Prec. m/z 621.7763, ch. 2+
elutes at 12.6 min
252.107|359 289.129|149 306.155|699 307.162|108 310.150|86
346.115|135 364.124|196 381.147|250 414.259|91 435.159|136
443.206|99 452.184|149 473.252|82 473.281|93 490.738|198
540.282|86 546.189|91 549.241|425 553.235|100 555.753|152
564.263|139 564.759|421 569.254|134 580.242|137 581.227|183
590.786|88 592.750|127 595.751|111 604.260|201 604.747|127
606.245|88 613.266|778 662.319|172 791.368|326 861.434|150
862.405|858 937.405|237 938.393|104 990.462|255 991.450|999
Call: NHEAQ(deam)IQDMR (99%)
PTMs: deamidation on Q5
Chemical formula: C49H79N17O19S
Calculated monoisotopic mass: 1241.5459 Da
Mass error: -6.3 ppm
Explained intensity: 71%
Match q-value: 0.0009
Protein: Myosin-10 (MYH10, P35580)
Residues: 1189-1198
Residues the ladder does not order: Q7-D8, M9-R10
Peak labels:
252.107: b2
289.129: y2-NH3
306.155: y2
364.124: b3-NH3
381.147: b3
435.159: b4-NH3
452.184: b4
549.241: y4
553.235: a5
555.753: y9-H2O(2+)
564.759: y9(2+)
581.227: b5
613.266: parent-NH3(2+)
662.319: y5
791.368: y6
862.405: y7
937.405: b8
991.450: y8

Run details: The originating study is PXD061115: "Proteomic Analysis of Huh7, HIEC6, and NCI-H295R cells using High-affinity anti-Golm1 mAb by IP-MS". Source organism: Homo sapiens. The sample: strain: NCI-H295R; treatment: control IgG pull-down; extract: immunoprecipitation. The proteins had been digested by trypsin. The peptides were measured on Bruker Daltonics timsTOF series.